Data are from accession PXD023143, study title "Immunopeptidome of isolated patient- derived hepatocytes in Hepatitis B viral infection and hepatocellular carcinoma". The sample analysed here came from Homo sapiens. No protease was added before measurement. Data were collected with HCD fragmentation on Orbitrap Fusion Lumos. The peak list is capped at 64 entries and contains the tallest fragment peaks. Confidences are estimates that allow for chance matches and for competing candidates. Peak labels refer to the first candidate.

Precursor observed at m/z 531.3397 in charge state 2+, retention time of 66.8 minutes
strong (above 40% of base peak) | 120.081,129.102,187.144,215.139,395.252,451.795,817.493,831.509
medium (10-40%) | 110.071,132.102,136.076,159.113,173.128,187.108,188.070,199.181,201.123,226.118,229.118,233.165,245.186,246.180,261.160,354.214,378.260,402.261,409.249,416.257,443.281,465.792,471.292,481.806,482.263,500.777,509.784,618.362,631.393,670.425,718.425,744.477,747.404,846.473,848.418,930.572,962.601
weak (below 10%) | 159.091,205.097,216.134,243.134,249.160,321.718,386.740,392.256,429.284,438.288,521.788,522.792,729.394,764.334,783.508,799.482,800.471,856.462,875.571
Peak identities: 132.102 = y1; 245.186 = y2; 392.256 = y3; 875.571 = y7; 438.288 = y7^2+; 962.601 = y8; 481.806 = y8^2+; 187.108 = b2; 670.425 = b6; 817.493 = b7; 409.249 = b7^2+; 930.572 = b8; 465.792 = b8^2+; 799.482 = b7-H2O; 800.471 = b7-NH3; 159.113 = a2; 120.081 = Imm-F
First choice: VSKKNIFLL [0.99]
Mods: none; Mass error: +0.4 ppm; Share of listed intensity explained: 27%; Cleavages seen: 5 of 8; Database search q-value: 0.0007; From protein: Double-stranded RNA-specific adenosine deaminase (ADAR, P55265); Location: 1156-1164; Species: Homo sapiens